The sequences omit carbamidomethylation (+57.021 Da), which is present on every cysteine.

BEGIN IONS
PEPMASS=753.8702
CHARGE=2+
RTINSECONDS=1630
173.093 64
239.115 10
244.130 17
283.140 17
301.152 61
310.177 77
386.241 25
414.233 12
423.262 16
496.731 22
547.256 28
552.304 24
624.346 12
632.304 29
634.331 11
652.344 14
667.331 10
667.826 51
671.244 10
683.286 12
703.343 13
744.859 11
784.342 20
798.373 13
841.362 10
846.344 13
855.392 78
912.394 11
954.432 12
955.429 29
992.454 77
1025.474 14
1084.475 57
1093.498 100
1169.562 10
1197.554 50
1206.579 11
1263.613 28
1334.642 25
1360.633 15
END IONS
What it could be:
- TAAGITHGMDELYK	99%
Mods: none; Precursor mass error: +4.9 ppm; Explained intensity: 91%; Bonds covered: 13 of 13; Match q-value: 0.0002; Neutral mass: 1505.726 Da; Termini: one end was not made by the enzyme; Order taken from the database: none
Matched peaks:
| m/z | ion |
|---|---|
| 310.177 | y(2) |
| 423.262 | y(3) |
| 552.304 | y(4) |
| 667.331 | y(5) |
| 798.373 | y(6) |
| 855.392 | y(7) |
| 992.454 | y(8) |
| 496.731 | y(8)++ |
| 1093.498 | y(9) |
| 547.256 | y(9)++ |
| 1206.579 | y(10) |
| 1263.613 | y(11) |
| 632.304 | y(11)++ |
| 1334.642 | y(12) |
| 667.826 | y(12)++ |
| 703.343 | y(13)++ |
| 173.093 | b(2) |
| 244.130 | b(3) |
| 301.152 | b(4) |
| 414.233 | b(5) |
| 652.344 | b(7) |
| 955.429 | b(10) |
| 1084.475 | b(11) |
| 1197.554 | b(12) |
| 1360.633 | b(13) |
| 283.140 | b(4)-H2O |
| 634.331 | b(7)-H2O |
| 386.241 | a(5) |
| 624.346 | a(7) |
| 1169.562 | a(12) |
| 744.859 | p-H2O++ |
| 239.115 | int TH |

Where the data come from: The study characterises S-adenosylmethionine synthetase (PfSAMS) of Plasmodium falciparum with a conditional knockdown and proximity-dependent biotin identification (BioID). Parasite lines expressing PfSAMS fused to GFP-BirA were biotin-labelled, and biotinylated proteins from schizonts or gametocytes were enriched on streptavidin and compared with controls to define the PfSAMS interaction network. The sample: organism: Plasmodium falciparum; strain: NF54; extract: streptavidin pull-down of biotinylated proteins; method: nanoLC-MS/MS Orbitrap Exploris 480 DDA positive mode. Proteins were proteolysed with trypsin. Dissociation method: HCD.